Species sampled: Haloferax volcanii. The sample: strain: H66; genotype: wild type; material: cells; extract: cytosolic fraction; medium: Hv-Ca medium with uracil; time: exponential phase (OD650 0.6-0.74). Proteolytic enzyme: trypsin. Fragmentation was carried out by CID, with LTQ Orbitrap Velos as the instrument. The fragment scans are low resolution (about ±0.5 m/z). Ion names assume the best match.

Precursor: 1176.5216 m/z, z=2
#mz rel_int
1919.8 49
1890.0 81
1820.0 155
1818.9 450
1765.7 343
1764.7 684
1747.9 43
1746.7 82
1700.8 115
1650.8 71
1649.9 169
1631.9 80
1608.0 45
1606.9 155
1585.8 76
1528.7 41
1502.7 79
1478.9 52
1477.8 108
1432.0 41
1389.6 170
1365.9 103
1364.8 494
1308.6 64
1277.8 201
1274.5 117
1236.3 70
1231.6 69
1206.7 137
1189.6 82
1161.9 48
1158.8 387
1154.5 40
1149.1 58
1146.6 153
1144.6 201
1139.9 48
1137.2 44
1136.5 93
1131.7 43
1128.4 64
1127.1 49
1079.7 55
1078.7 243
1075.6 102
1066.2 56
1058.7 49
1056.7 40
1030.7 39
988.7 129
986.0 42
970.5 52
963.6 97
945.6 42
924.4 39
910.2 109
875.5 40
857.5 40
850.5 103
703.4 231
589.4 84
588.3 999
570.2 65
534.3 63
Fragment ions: 588.3 is y6, 703.4 is y7, 850.5 is y8, 963.6 is y9, 1078.7 is y10, 1206.7 is y11, 1277.8 is y12, 1364.8 is y13, 1477.8 is y14, 1606.9 is y15, 1818.9 is y17, 910.2 is y17(2+), 1890.0 is y18, 534.3 is b5, 875.5 is b8, 988.7 is b9, 1075.6 is b10, 1146.6 is b11, 1274.5 is b12, 1389.6 is b13, 1502.7 is b14, 1649.9 is b15, 1764.7 is b16, 1189.6 is y11-17, 857.5 is b8-18, 970.5 is b9-18, 1128.4 is b11-18, 1631.9 is b15-18, 1746.7 is b16-18, 589.4 is y6 isotope, 1079.7 is y10 isotope, 1365.9 is y13 isotope, 1478.9 is y14 isotope, 1608.0 is y15 isotope, 1650.8 is b15 isotope, 1765.7 is b16 isotope, 1820.0 is y17 isotope
Plausible peptides:
#1 M[+15.9949]GEEAPDELSAQDLFDPGTTGR | very strong, 99%
Modifications: oxidation on M1
Error: +2.7 ppm
Explained intensity: 77%
Cleavages seen: 12 of 21
Observed mass: 2351.029 Da